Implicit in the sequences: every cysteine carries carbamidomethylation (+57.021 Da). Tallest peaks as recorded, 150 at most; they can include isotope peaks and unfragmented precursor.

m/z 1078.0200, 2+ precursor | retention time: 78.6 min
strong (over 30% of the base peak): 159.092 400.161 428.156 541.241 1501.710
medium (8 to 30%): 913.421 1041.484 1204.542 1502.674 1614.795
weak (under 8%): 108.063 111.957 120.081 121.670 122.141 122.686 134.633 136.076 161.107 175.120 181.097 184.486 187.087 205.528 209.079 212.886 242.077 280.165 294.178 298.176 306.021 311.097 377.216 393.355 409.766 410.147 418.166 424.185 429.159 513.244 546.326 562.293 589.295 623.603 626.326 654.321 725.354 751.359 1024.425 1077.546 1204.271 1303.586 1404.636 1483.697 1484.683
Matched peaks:
- y1 +R, 175.120
- y3 +TT, 377.216
- y5 +NA, 562.293
- y6 +Y, 725.354
- y8 +GM, 913.421
- y9 +Q, 1041.484
- y10 +Y, 1204.542
- y13 +PTV, 1501.710
- y13^2+, 751.359
- y14 +L, 1614.795
- b3 +SN(-17.03)G, 242.077
- b4 +W, 428.156
- b5 +I, 541.241
- b6 +L, 654.321
- y13-18, 1483.697
- b4-18, 410.147
- a4, 400.161
- a5, 513.244
- a6, 626.326
- PTV-18 internal, 280.165
- PTV internal, 298.176
- PTVYQ internal, 589.295
- imm Y, 136.076
- imm W, 159.092
- b4 M+1, 429.159
Peptide call: SN(-17.03)GWILPTVYQGMYNATTR
ID confidence: likely, 70%
Not ruled out: other, long shot, 30%
Measured neutral mass: 2154.025 Da

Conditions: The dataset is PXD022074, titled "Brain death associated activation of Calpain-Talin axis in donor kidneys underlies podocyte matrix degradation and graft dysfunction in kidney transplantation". In terms of species, the sample is from Homo sapiens. Experimental condition: run type: fraction series; material: kidney cortex biopsy, pooled; fraction: gel slice 16. The proteins were cleaved with trypsin. MS used: Q Exactive HF.